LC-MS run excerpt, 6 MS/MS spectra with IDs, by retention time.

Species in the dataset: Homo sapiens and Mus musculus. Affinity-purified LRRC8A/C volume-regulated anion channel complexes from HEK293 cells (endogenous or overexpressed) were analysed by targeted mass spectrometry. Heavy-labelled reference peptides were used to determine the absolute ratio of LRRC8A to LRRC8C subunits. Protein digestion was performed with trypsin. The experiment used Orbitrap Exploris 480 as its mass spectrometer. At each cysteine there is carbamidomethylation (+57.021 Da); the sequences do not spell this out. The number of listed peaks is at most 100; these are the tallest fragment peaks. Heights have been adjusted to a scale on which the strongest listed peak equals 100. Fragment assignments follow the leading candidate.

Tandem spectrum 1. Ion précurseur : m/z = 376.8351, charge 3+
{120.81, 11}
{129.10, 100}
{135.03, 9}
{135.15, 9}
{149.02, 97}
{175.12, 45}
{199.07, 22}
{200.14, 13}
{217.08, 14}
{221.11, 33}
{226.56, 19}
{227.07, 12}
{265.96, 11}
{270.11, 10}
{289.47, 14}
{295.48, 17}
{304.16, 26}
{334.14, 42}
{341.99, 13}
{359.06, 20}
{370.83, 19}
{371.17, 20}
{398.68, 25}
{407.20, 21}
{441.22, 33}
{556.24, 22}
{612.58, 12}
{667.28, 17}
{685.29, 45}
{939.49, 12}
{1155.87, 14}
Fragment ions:
mz,ion
175.12,y(1)
304.16,y(2)
441.22,y(3)
221.11,y(3)++
556.24,y(4)
685.29,y(5)
407.20,y(6)++
295.48,y(7)+++
270.11,y(4)-NH3++
667.28,y(5)-H2O
334.14,y(5)-H2O++
398.68,y(6)-NH3++
227.07,b(2)-H2O
217.08,a(2)
370.83,precursor-H2O+++
200.14,int. AK
371.17,precursor-H2O+++ iso1
ID: EDAKEDHER 99%
Elemental formula: C44H69N15O20
Theoretical neutral mass: 1127.4843 Da
Precursor error: -0.8 ppm
Neutral mass: 1127.483 Da

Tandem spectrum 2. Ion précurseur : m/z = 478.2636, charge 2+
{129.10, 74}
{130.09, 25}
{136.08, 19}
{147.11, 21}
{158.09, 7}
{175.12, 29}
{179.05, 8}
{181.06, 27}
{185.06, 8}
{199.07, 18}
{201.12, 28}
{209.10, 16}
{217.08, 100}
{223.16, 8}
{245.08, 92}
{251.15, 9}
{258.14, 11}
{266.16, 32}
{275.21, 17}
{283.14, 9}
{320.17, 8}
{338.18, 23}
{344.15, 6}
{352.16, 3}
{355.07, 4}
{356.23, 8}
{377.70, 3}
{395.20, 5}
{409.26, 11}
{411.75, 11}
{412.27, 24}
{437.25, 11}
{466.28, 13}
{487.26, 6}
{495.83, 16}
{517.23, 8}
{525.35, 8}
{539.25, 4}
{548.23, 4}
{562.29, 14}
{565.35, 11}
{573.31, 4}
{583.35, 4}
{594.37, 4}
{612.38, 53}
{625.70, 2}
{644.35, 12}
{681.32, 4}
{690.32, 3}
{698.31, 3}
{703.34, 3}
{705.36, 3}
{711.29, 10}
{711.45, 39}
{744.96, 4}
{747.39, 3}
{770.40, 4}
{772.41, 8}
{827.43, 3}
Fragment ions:
mz,ion
147.11,y(1)
275.21,y(2)
412.27,y(3)
525.35,y(4)
612.38,y(5)
711.45,y(6)
356.23,y(6)++
245.08,b(2)
344.15,b(3)
681.32,b(6)
129.10,y(1)-H2O
130.09,y(1)-NH3
594.37,y(5)-H2O
411.75,y(7)-H2O++
217.08,a(2)
201.12,int. SL
223.16,int. LH-CO
251.15,int. LH
266.16,int. HK
320.17,int. SLH-H2O
338.18,int. SLH
437.25,int. VSLH
466.28,int. SLHK
ID: DEVSLHKK 99%
Elemental formula: C41H70N12O14
Theoretical neutral mass: 954.5134 Da
Precursor error: -0.8 ppm
Neutral mass: 954.513 Da

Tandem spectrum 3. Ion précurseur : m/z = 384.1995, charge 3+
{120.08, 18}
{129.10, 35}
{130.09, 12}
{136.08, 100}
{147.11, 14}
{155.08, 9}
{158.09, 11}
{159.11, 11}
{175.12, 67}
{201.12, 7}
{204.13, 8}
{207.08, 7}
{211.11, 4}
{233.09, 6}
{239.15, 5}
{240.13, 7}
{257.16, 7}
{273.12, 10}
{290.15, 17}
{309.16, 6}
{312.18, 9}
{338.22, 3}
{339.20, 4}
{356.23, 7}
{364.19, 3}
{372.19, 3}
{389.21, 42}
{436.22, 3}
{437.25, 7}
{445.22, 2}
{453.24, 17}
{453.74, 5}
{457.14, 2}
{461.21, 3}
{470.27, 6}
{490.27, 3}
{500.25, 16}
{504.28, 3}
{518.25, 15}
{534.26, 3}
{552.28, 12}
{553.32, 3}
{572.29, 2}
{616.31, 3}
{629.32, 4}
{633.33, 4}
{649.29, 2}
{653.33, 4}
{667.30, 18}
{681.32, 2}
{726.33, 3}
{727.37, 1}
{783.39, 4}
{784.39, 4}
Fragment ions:
mz,ion
175.12,y(1)
290.15,y(2)
389.21,y(3)
518.25,y(4)
681.32,y(5)
257.16,b(2)
356.23,b(3)
470.27,b(4)
633.33,b(5)
158.09,y(1)-NH3
273.12,y(2)-NH3
372.19,y(3)-NH3
500.25,y(4)-H2O
239.15,b(2)-H2O
240.13,b(2)-NH3
120.08,b(2)-H2O++
338.22,b(3)-H2O
339.20,b(3)-NH3
453.24,b(4)-NH3
616.31,b(5)-NH3
136.08,immonium Y
ID: KQVNYEVDR 99%
Elemental formula: C49H79N15O17
Theoretical neutral mass: 1149.5778 Da
Precursor error: -1.0 ppm
Neutral mass: 1149.577 Da

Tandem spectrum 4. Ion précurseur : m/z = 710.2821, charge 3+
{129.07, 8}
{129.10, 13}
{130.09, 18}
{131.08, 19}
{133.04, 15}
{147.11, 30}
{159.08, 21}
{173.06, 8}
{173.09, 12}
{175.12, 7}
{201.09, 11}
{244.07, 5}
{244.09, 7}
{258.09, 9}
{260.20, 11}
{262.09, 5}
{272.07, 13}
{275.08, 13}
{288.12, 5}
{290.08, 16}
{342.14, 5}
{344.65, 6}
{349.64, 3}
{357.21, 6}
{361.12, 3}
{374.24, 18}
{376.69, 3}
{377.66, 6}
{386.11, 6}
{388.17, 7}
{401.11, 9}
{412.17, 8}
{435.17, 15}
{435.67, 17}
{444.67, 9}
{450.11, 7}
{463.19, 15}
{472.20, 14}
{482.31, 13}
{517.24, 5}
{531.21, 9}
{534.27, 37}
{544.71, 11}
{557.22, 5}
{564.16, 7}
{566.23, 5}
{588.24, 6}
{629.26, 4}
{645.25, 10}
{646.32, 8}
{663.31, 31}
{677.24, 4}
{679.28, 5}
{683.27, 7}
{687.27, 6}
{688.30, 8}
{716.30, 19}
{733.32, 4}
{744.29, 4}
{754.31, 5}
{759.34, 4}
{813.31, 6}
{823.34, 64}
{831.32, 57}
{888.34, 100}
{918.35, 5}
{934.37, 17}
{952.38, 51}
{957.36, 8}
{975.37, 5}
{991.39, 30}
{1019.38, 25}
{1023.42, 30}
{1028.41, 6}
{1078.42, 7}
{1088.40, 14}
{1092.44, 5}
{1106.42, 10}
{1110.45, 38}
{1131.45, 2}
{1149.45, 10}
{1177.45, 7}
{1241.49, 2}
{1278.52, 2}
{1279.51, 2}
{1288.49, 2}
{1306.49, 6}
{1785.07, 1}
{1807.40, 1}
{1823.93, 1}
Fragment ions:
mz,ion
147.11,y(1)
260.20,y(2)
374.24,y(3)
534.27,y(4)
663.31,y(5)
823.34,y(6)
412.17,y(6)++
952.38,y(7)
1023.42,y(8)
1110.45,y(9)
1241.49,y(10)
531.21,b(5)
588.24,b(6)
716.30,b(8)
831.32,b(9)
888.34,b(10)
444.67,b(10)++
1019.38,b(11)
1106.42,b(12)
1177.45,b(13)
1306.49,b(14)
129.10,y(1)-H2O
130.09,y(1)-NH3
357.21,y(3)-NH3
517.24,y(4)-NH3
934.37,y(7)-H2O
1092.44,y(9)-H2O
349.64,b(8)-H2O++
813.31,b(9)-H2O
435.67,b(10)-H2O++
1088.40,b(12)-H2O
544.71,b(12)-H2O++
1288.49,b(14)-H2O
688.30,a(8)
991.39,a(11)
1078.42,a(12)
1149.45,a(13)
129.07,int. GA
131.08,int. SA-CO
159.08,int. SA
173.06,int. DG
173.09,int. AE-CO
201.09,int. AE
244.09,int. GAD
262.09,int. EC-CO
272.07,int. EC-H2O
275.08,int. CN
288.12,int. SAE
290.08,int. EC
361.12,int. AEC
388.17,int. CNI
450.11,int. CEC
564.16,int. CECN
133.04,immonium C(cam)
ID: GSDRDGGADGMSAECECNIK 99%
Elemental formula: C79H129N27O36S3
Theoretical neutral mass: 2127.8256 Da
Precursor error: -0.5 ppm
Neutral mass: 2127.824 Da

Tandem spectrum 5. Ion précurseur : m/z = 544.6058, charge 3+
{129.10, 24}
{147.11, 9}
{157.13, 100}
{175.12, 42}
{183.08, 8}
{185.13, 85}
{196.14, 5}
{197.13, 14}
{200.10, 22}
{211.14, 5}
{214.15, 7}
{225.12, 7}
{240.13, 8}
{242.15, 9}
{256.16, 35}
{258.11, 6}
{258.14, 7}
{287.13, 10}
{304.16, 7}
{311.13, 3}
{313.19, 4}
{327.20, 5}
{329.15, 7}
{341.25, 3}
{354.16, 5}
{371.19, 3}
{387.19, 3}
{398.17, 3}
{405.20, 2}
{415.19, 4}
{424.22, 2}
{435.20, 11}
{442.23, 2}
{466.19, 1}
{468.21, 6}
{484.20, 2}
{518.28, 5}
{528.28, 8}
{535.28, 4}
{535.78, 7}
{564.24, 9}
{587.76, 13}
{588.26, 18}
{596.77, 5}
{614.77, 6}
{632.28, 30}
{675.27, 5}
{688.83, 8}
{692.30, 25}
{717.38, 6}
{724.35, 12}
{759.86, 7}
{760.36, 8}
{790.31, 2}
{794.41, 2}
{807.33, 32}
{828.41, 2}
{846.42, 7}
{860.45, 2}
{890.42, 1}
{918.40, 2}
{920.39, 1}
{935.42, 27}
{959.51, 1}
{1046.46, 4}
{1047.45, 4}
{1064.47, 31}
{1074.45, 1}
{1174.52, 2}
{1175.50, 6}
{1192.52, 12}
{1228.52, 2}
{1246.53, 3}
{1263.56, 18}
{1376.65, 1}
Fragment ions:
mz,ion
175.12,y(1)
304.16,y(2)
435.20,y(3)
564.24,y(4)
692.30,y(5)
807.33,y(6)
935.42,y(7)
468.21,y(7)++
1064.47,y(8)
1192.52,y(9)
596.77,y(9)++
1263.56,y(10)
632.28,y(10)++
1376.65,y(11)
688.83,y(11)++
724.35,y(12)++
759.86,y(13)++
185.13,b(2)
256.16,b(3)
287.13,y(2)-NH3
675.27,y(5)-NH3
790.31,y(6)-NH3
918.40,y(7)-NH3
1046.46,y(8)-H2O
1047.45,y(8)-NH3
1174.52,y(9)-H2O
1175.50,y(9)-NH3
587.76,y(9)-H2O++
588.26,y(9)-NH3++
1246.53,y(10)-NH3
157.13,a(2)
200.10,int. AQ
240.13,int. EK-H2O
258.11,int. QE
258.14,int. EK
311.13,int. AQE-H2O
313.19,int. IAQ
327.20,int. AAIA
329.15,int. AQE
760.36,y(13)++ iso1
ID: LAAIAQEKDQEMER 99%
Elemental formula: C67H114N20O25S
Theoretical neutral mass: 1630.7985 Da
Precursor error: -1.8 ppm
Neutral mass: 1630.796 Da
Probable second peptide in the scan: QLEAQLEEK (2+), giving y(1) 147.11, b(2) 242.15, b(3) 371.19, y(3) 405.20, b(4) 442.23, y(4) 518.28, y(6) 717.38, y(7) 846.42, y(8) 959.51

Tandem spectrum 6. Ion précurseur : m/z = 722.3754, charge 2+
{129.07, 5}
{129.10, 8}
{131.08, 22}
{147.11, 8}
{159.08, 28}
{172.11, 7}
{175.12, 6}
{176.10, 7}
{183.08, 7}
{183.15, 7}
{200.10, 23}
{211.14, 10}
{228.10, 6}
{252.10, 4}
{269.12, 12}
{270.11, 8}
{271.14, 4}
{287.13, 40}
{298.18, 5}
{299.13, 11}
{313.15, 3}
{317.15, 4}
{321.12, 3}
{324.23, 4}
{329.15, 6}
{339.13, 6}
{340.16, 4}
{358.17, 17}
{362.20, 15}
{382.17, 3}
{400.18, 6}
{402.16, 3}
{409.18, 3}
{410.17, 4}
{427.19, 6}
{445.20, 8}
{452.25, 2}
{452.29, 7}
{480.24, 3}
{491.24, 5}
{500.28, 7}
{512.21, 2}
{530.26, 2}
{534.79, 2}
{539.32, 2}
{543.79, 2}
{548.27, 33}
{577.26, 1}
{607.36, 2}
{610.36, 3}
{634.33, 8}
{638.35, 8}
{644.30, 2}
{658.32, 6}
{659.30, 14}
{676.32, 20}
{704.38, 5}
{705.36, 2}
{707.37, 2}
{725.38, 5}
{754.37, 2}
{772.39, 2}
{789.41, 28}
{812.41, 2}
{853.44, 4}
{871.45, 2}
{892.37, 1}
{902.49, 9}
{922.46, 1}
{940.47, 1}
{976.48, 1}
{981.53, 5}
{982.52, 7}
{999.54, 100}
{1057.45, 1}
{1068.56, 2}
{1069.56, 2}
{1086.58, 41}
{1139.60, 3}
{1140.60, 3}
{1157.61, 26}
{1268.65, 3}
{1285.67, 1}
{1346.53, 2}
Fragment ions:
mz,ion
147.11,y(1)
362.20,y(3)
491.24,y(4)
548.27,y(5)
676.32,y(6)
789.41,y(7)
902.49,y(8)
999.54,y(9)
500.28,y(9)++
1086.58,y(10)
543.79,y(10)++
1157.61,y(11)
1285.67,y(12)
159.08,b(2)
287.13,b(3)
358.17,b(4)
445.20,b(5)
129.10,y(1)-H2O
658.32,y(6)-H2O
659.30,y(6)-NH3
772.39,y(7)-NH3
981.53,y(9)-H2O
982.52,y(9)-NH3
1068.56,y(10)-H2O
534.79,y(10)-H2O++
1139.60,y(11)-H2O
1268.65,y(12)-NH3
634.33,y(12)-H2O++
269.12,b(3)-H2O
270.11,b(3)-NH3
340.16,b(4)-H2O
427.19,b(5)-H2O
131.08,a(2)
172.11,int. AQ-CO
183.15,int. PL-CO
200.10,int. AQ
211.14,int. PL
271.14,int. AQA
298.18,int. SPL
324.23,int. PLL
402.16,int. QGES
452.29,int. PLLQ
638.35,int. PLLQGE
1069.56,y(10)-H2O iso1
1140.60,y(11)-H2O iso1
ID: SAQASPLLQGESQK 99%
Elemental formula: C60H102N18O23
Theoretical neutral mass: 1442.7365 Da
Precursor error: -0.2 ppm
Neutral mass: 1442.736 Da